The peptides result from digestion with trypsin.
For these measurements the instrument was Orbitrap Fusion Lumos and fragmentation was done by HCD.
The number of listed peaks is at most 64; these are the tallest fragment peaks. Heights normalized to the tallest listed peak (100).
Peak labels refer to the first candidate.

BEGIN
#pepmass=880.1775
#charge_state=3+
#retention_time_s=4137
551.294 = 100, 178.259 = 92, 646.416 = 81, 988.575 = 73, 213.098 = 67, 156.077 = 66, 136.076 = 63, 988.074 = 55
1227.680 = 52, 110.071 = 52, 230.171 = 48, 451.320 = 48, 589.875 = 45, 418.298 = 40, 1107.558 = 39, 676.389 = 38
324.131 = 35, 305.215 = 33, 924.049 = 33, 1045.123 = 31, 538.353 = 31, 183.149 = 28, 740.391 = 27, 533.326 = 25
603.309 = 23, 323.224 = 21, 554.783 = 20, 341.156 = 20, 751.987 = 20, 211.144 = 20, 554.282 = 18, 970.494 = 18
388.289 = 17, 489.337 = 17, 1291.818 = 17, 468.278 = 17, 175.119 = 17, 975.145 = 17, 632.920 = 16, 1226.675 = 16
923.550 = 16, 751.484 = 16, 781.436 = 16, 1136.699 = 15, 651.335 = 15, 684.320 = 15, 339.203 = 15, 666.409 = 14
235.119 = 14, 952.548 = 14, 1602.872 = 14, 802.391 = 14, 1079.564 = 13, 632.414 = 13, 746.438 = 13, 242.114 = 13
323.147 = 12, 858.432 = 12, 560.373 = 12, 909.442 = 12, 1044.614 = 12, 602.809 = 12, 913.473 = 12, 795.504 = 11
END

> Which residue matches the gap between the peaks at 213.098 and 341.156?
Here the gap is 128.058, a match for glutamine (Q) with its residue mass of 128.059.

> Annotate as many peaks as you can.
y5 551.294
b7^2 646.416
b13^2+i 988.575
y2 213.098
y1 156.077
b13^2 988.074
immonium H 110.071
b6^2 589.875
b1 418.298
y3-NH3 324.131
cleaved tag 305.215
b12^2+i 924.049
y3 341.156
b9^2+i 751.987
b2 489.337
b7 1291.818
b12^2 923.550
b9^2 751.484
PLSQEE internal 684.320
PLQ internal 339.203
b5 746.438
y3-H2O 323.147
b3 560.373
b14^2 1044.614

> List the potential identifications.
[TMTpro]-IAAGEK[TMTpro]IPLSQEEIPLQGH (confidence 99%)